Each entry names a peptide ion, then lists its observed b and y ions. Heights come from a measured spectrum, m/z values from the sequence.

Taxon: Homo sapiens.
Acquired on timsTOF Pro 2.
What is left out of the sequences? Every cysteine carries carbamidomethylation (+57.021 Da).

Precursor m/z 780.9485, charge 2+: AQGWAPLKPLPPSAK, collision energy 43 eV
402.235 38 y4
443.204 52 b4
499.287 53 y5
514.241 33 b5
612.372 35 y6
709.424 59 y7
724.378 50 b7
837.519 24 y8
852.473 26 b8
949.525 20 b9
950.603 23 y9
1047.656 51 y10
1062.609 100 b10
1118.693 11 y11
1361.794 19 y13

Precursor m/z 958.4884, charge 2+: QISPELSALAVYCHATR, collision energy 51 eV
329.182 100 b3
484.263 75 y4
555.277 51 b5
644.293 95 y5
755.393 29 b7
807.357 77 y6
906.425 72 y7
977.462 57 y8
1010.552 41 b10
1090.546 6 y9
1161.583 27 y10
1248.615 53 y11

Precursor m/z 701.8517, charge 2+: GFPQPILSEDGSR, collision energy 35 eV
319.172 18 y3
434.199 31 y4
563.242 19 y5
640.345 11 b6
650.274 17 y6
763.358 24 y7
876.442 17 y8
969.504 20 b9
973.495 100 y9
1101.553 21 y10
1198.606 9 y11

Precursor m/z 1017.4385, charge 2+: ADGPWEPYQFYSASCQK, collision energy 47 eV
435.202 56 y3
990.435 80 y8
1118.494 100 y9
1378.610 32 y11
1507.652 90 y12

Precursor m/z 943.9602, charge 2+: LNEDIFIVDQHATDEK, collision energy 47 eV
472.204 79 b4
492.230 100 y4
563.267 46 y5
585.288 75 b5
700.326 53 y6
732.356 46 b6
828.385 89 y7
845.440 63 b7
943.412 60 y8
1042.480 42 y9
1155.564 83 y10
1302.632 63 y11